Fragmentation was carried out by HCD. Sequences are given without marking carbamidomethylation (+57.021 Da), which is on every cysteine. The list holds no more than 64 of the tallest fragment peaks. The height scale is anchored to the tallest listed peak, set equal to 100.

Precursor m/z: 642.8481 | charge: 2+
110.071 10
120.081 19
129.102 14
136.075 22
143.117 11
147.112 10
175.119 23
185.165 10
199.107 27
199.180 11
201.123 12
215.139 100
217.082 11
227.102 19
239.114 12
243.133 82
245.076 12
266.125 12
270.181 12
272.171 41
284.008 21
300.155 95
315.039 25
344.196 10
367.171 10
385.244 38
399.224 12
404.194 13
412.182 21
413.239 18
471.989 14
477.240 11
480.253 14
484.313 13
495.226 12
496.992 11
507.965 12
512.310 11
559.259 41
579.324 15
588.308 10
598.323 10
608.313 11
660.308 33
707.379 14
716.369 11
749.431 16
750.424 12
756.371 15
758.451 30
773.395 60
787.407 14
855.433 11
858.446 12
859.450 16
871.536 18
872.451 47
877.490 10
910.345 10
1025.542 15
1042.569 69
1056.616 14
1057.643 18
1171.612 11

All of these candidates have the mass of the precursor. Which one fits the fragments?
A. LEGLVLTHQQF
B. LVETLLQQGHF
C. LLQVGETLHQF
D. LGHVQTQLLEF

A, namely LEGLVLTHQQF.

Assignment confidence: secure
What each peak is: 110.071 -> imm H | 120.081 -> imm F | 215.139 -> a2 | 239.114 -> int. TH | 243.133 -> b2 | 266.125 -> int. HQ | 270.181 -> int. GLV | 300.155 -> b3 | 367.171 -> int. THQ | 385.244 -> a4 | 399.224 -> int. EGLV | 404.194 -> y3-H2O | 413.239 -> b4 | 480.253 -> int. LTHQ | 484.313 -> a5 | 512.310 -> b5 | 559.259 -> y4 | 660.308 -> y5 | 756.371 -> y6-NH3 | 773.395 -> y6 | 855.433 -> y7-NH3 | 872.451 -> y7 | 1025.542 -> y9-NH3 | 1042.569 -> y9 | 1171.612 -> y10